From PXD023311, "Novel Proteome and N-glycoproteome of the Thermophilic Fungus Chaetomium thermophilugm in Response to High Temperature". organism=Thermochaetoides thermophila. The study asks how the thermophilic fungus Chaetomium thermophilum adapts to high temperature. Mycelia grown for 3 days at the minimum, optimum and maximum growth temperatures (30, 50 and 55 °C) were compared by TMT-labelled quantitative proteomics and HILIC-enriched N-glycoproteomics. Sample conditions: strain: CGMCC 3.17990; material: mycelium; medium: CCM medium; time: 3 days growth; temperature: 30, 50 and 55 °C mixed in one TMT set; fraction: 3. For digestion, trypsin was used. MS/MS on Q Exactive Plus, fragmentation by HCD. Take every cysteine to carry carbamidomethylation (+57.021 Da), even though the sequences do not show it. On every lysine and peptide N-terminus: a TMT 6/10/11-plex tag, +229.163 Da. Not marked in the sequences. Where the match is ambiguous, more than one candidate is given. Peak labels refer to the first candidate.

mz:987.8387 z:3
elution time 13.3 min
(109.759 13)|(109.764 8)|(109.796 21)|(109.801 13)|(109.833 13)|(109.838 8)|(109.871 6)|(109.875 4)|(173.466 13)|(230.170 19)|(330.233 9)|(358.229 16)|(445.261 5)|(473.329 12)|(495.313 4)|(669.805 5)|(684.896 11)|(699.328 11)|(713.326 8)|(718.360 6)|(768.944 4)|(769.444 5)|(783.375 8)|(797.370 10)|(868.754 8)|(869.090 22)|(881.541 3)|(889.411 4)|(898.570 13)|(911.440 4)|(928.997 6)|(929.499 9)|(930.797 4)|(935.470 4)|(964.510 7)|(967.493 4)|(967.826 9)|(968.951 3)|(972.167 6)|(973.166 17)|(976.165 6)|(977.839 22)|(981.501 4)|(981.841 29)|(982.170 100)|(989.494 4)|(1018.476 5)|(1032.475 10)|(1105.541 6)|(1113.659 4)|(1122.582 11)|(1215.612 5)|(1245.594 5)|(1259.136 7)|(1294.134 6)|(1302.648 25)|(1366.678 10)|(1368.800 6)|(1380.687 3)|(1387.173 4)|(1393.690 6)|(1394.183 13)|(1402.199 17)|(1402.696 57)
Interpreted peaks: -
Peptide: unknown